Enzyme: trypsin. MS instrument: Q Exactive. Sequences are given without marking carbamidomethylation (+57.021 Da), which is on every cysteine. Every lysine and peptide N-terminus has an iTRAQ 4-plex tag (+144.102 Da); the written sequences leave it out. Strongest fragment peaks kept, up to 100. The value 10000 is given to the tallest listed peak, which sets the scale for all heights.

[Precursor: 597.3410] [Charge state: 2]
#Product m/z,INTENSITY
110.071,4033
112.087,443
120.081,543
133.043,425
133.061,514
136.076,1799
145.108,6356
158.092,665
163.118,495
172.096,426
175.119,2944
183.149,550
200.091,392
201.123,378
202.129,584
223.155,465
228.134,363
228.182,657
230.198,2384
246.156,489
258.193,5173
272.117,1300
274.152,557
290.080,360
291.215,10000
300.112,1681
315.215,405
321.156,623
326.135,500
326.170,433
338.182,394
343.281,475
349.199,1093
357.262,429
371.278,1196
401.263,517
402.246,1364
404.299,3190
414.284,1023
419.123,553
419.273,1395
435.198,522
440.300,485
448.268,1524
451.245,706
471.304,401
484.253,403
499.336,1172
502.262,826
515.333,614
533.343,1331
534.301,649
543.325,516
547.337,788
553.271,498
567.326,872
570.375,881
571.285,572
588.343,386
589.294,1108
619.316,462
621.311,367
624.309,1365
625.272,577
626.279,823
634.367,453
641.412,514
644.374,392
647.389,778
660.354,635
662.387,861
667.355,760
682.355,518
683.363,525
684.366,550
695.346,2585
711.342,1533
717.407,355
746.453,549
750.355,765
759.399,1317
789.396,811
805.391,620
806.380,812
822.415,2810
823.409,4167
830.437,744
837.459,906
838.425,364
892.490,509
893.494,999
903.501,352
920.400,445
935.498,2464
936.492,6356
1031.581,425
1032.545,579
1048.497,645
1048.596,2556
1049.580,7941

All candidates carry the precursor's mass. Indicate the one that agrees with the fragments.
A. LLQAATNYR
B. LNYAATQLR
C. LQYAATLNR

Answer: A
The b and y ion matches total 12 for A, 4 for B and 4 for C.

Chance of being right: 99%
Annotated peaks: {"145.108": "whole tag", "936.492": "y8", "258.193": "b1", "823.409": "y7", "175.119": "y1", "695.346": "y6", "230.198": "a1", "136.076": "imm. Y", "624.309": "y5", "371.278": "b2", "499.336": "b3", "570.375": "b4", "806.380": "y7-17", "158.092": "y1-17", "321.156": "y2-17", "805.391": "y7-18", "435.198": "y3-17", "641.412": "b5", "553.271": "y4", "343.281": "a2", "112.087": "imm. R-17", "338.182": "y2", "588.343": "parent-18^2"}